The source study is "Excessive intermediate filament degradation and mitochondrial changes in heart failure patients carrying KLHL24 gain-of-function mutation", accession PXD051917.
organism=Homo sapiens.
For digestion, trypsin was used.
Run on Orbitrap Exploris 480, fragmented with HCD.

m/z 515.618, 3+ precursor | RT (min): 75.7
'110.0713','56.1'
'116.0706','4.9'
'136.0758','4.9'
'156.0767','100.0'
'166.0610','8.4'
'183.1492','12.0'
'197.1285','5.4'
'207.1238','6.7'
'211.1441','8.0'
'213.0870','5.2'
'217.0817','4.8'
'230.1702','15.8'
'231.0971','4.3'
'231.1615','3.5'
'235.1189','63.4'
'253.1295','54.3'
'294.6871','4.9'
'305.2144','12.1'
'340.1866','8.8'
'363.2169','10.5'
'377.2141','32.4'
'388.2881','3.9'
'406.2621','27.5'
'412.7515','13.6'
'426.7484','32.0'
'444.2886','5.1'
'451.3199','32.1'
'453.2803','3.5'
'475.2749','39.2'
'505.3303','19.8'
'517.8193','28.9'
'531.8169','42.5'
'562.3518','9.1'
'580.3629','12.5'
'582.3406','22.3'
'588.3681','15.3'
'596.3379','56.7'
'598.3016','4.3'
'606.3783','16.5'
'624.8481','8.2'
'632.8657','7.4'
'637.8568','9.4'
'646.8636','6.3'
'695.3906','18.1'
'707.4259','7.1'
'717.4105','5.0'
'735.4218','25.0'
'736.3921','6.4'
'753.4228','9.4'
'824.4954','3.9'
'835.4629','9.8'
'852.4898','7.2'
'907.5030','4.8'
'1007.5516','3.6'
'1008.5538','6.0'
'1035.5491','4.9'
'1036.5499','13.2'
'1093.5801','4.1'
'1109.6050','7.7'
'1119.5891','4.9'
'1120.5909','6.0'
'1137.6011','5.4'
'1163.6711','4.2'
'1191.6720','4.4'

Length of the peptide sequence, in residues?
It has 10 residues.

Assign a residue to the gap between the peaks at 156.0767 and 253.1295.
Difference 97.0528, in line with proline (P) (residue mass 97.0528).

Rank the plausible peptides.
1. (+304.21)-RYEVPLETPH, very high, 99%

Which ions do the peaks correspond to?
156.0767: y1
235.1189: y2-H2O
596.3379: b7++
110.0713: H immonium
253.1295: y2
531.8169: b6++
475.2749: b5++
377.2141: b3++
426.7484: b4++
695.3906: b9++
305.2144: tag ion
183.1492: internal PL-CO
835.4629: b4-NH3
637.8568: b8-H2O++
753.4228: b3
340.1866: internal PLE
211.1441: internal PL
852.4898: b4
736.3921: b3-NH3
646.8636: b8++
197.1285: internal VP
213.0870: internal ET-H2O
136.0758: Y immonium
1191.6720: b7
231.0971: internal ET
1163.6711: a7
824.4954: a4
231.1615: b1++

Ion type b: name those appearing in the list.
b1, b3, b4, b5, b6, b7, b8 and b9.

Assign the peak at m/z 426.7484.
The peak at m/z 426.7484 is b4++: the first 4 residues (RYEV), charge 2+.

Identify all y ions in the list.
y1 and y2.